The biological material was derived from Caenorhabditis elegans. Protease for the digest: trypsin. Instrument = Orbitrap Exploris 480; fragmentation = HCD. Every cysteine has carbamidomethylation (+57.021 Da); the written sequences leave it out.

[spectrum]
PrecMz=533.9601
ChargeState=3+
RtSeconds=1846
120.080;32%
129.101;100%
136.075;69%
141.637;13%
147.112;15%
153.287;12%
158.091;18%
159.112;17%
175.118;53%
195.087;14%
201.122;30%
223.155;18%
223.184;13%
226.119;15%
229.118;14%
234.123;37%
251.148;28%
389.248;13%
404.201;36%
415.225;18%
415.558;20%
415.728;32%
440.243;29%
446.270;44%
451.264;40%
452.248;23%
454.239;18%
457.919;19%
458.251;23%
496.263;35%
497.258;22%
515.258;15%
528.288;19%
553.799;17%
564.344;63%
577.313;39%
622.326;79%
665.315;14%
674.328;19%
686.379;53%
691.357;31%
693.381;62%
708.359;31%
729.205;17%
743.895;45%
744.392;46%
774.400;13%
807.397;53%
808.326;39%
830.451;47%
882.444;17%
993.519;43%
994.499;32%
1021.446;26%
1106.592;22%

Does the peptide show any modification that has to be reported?
No reportable modification.

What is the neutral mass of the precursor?
(m/z − 1.00728) × 3 = 1598.858 Da.

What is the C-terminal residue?
R = arginine.

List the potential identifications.
LDKHLYHELYLR (prob. 0.99)

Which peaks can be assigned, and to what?
immonium Y	136.075
y1-17	158.091
y1	175.118
a2	201.122
int HL-28	223.155
b2	229.118
int HL	251.148
y9^3	415.225
y9^3 M+1	415.558
y6^2	415.728
y3	451.264
b7^2	454.239
y10^3	457.919
y10^3 M+1	458.251
y11^3	496.263
y7^2	497.258
parent-17^3	528.288
y8^2	553.799
y4	564.344
y9^2	622.326
y10^2	686.379
y5	693.381
y11^2	743.895
y11^2 M+1	744.392
y6	830.451
y7	993.519
y8	1106.592